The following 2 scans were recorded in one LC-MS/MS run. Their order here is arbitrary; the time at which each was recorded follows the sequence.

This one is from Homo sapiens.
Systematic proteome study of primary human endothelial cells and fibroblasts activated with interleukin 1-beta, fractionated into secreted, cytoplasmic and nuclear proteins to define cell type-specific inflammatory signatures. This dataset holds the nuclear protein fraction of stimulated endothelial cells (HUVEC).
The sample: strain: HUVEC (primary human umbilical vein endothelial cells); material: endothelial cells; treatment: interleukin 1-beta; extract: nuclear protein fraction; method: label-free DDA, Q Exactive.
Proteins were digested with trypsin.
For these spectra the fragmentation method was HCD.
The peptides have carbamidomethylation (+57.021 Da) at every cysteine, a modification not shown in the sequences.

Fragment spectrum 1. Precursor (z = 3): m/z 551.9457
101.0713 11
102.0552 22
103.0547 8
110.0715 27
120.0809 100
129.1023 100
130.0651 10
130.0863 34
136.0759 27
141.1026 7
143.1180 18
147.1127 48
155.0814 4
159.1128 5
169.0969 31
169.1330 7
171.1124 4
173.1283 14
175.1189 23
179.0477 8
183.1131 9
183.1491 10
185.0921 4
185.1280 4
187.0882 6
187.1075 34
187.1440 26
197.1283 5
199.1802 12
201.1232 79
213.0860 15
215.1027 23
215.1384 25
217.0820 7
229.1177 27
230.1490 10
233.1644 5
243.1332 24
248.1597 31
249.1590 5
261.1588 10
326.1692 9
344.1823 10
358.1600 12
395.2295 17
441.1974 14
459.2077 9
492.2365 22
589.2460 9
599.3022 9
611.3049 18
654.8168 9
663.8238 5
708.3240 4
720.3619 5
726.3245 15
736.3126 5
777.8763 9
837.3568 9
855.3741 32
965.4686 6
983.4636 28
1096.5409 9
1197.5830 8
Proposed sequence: VDLETLKEDSEFTK (confidence 99%)
Fragment matches: 102.0552 imm. E, 120.0809 imm. F, 129.1023 y1-H2O, 130.0863 y1-NH3, 147.1127 y1, 187.1075 a2, 187.1440 int(TL-CO), 197.1283 int(TL-H2O), 201.1232 int(DL-CO), 215.1027 b2, 215.1384 int(TL), 217.0820 int(SE), 229.1177 int(DL), 230.1490 y2-H2O, 243.1332 int(LE), 248.1597 y2, 326.1692 int(LET-H2O), 344.1823 int(LET), 358.1600 int(DLE), 395.2295 y3, 459.2077 int(DLET), 492.2365 y8++, 599.3022 y10++, 611.3049 y5, 654.8168 y11-H2O++, 663.8238 y11++, 708.3240 y6-H2O, 720.3619 y12++, 726.3245 y6, 777.8763 y13++, 837.3568 y7-H2O, 855.3741 y7, 965.4686 y8-H2O, 983.4636 y8, 1096.5409 y9, 1197.5830 y10
RT (min): 93.0

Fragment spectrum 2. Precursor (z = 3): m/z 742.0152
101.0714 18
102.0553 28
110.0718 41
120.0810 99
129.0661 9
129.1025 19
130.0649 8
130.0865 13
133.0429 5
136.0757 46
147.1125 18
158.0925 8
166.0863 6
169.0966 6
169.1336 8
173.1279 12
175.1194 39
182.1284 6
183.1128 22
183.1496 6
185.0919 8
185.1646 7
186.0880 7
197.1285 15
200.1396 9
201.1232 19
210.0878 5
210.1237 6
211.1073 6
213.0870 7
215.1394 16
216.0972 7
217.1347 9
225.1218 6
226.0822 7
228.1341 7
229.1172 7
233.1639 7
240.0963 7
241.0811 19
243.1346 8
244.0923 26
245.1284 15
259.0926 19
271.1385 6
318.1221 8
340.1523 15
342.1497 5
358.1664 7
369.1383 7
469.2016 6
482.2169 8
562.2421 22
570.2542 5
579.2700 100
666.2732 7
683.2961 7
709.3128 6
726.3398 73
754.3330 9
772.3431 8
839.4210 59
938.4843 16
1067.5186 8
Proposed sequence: QVEEQSAAANEEVLFPFCR (confidence 99%)
Fragment matches: 101.0714 a1, 102.0553 imm. E, 120.0810 imm. F, 133.0429 imm. C(cam), 158.0925 y1-NH3, 175.1194 y1, 186.0880 int(AN), 200.1396 a2, 201.1232 int(VE-CO), 210.1237 b2-H2O, 211.1073 b2-NH3, 216.0972 int(QS), 217.1347 int(FP-CO), 226.0822 int(NE-H2O), 228.1341 b2, 229.1172 int(VE), 241.0811 int(EE-H2O), 244.0923 int(NE), 245.1284 int(FP), 259.0926 int(EE), 318.1221 y2-NH3, 340.1523 b3-NH3, 469.2016 b4-NH3, 482.2169 y3, 562.2421 y4-NH3, 579.2700 y4, 683.2961 b6-H2O, 709.3128 y5-NH3, 726.3398 y5, 754.3330 b7-H2O, 772.3431 b7, 839.4210 y6, 938.4843 y7, 1067.5186 y8
RT (min): 157.8